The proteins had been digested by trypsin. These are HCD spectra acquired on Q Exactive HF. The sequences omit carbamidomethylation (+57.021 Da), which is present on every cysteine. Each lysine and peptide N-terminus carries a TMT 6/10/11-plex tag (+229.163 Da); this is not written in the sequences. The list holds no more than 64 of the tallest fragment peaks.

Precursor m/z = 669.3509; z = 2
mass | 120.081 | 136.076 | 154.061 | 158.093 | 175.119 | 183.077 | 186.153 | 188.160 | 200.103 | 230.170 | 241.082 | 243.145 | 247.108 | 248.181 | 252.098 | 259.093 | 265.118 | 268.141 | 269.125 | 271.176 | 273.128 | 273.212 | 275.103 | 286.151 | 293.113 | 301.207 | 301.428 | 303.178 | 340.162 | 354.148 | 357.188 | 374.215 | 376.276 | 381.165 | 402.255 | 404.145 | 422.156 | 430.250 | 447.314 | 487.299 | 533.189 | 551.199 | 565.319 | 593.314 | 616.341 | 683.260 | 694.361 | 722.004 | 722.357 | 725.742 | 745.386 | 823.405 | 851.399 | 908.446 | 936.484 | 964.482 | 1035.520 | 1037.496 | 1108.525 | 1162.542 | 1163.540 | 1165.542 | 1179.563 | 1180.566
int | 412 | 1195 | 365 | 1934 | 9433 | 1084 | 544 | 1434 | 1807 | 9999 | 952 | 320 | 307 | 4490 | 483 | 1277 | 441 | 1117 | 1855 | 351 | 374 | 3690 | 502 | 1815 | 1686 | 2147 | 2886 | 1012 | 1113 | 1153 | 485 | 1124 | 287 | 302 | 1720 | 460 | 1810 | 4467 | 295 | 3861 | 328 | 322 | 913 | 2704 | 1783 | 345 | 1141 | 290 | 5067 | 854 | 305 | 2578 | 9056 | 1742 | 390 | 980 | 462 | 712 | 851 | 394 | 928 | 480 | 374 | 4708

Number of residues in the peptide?
Length: 9 residues.

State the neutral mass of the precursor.
In daltons, 1336.687, from (m/z − 1.00728) × 2.

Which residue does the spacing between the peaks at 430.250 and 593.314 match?
The gap comes to 163.064. The residue that fits is tyrosine (Y), residue mass 163.063.

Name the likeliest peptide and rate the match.
AQ[+0.9840]YEEIAQR, 0.99

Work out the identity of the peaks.
y1 +R (175.119), y2 +Q (303.178), y3 +A (374.215), y4 +I (487.299), y5 +E (616.341), y6 +E (745.386), y7 +Y (908.446), y8 +Q[+0.9840] (1037.496), b1 +A (301.207), b2 +Q[+0.9840] (430.250), b3 +Y (593.314), b4 +E (722.357), b5 +E (851.399), b6 +I (964.482), b7 +A (1035.520), y1-NH3 (158.093), y2-NH3 (286.151), y3-NH3 (357.188), a1 (273.212), a2 (402.255), a3 (565.319), a4 (694.361), a5 (823.405), a6 (936.484), internal-AQ (200.103), internal-EE-H2O (241.082), internal-EE (259.093), internal-Q[+0.9840]Y-CO (265.118), internal-Q[+0.9840]Y (293.113), internal-Q[+0.9840]YE-H2O (404.145), internal-Q[+0.9840]YE (422.156), internal-Q[+0.9840]YEE (551.199), Imm-Y (136.076), cleaved tag (230.170)

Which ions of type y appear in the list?
y1, y2, y3, y4, y5, y6, y7 and y8.

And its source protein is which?
Keratin, type II cytoskeletal 6A (KRT6A, P02538, Homo sapiens), residues 339 to 347 (shared; other genes: 2).

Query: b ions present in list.
b1, b2, b3, b4, b5, b6 and b7.